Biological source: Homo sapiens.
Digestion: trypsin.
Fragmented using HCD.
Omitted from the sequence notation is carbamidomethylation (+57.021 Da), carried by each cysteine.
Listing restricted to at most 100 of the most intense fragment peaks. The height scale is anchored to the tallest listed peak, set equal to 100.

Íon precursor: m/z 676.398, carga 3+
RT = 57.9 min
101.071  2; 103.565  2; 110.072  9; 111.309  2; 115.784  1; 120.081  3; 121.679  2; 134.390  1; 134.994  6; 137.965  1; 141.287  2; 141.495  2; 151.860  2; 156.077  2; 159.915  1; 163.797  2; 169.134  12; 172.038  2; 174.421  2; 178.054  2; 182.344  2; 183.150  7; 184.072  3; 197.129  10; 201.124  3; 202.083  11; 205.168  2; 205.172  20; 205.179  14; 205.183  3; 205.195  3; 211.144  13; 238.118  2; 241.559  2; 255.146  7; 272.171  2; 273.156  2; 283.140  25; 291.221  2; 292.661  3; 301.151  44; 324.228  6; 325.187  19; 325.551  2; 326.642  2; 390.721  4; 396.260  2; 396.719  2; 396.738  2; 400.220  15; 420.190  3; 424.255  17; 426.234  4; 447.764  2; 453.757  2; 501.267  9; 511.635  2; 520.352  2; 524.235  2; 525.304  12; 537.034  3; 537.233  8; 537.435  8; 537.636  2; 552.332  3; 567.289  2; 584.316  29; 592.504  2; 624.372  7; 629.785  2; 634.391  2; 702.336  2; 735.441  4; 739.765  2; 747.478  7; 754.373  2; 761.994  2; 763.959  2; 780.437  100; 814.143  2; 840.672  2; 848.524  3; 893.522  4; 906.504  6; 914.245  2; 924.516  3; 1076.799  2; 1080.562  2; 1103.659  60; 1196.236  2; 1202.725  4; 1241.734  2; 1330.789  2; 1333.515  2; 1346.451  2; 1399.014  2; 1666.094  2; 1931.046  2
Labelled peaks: 272.171: y2, 584.316: y5, 292.661: y5^2, 780.437: y7, 390.721: y7^2, 893.522: y8, 1103.659: y10, 552.332: y10^2, 1202.725: y11, 1330.789: y12, 763.959: y14^2, 202.083: b2, 301.151: b3, 400.220: b4, 501.267: b5, 924.516: b9, 255.146: y2-17, 567.289: y5-17, 184.072: b2-18, 283.140: b3-18, 906.504: b9-18, 273.156: a3, 169.134: internal-PV-28, 183.150: internal-PL-28, 197.129: internal-PV, 201.124: internal-TV, 211.144: internal-PL, 324.228: internal-PLL, 325.187: internal-PVQ, 424.255: internal-PVQV, 426.234: internal-TPVQ, 520.352: internal-PLLPV, 634.391: internal-PVQVPL, 101.071: Q immonium
Call: [Carbamyl]-GTVVTPVQVPLLPVPSQPR
Confidence: 99%
Intensity explained: 69% | Bonds covered: 11 of 18 | Precursor neutral mass: 2026.172 Da | Residues whose order the peaks leave open: G1-T2, P6-V7, P10-L11, P13-V14, P15-Q17, P18-R19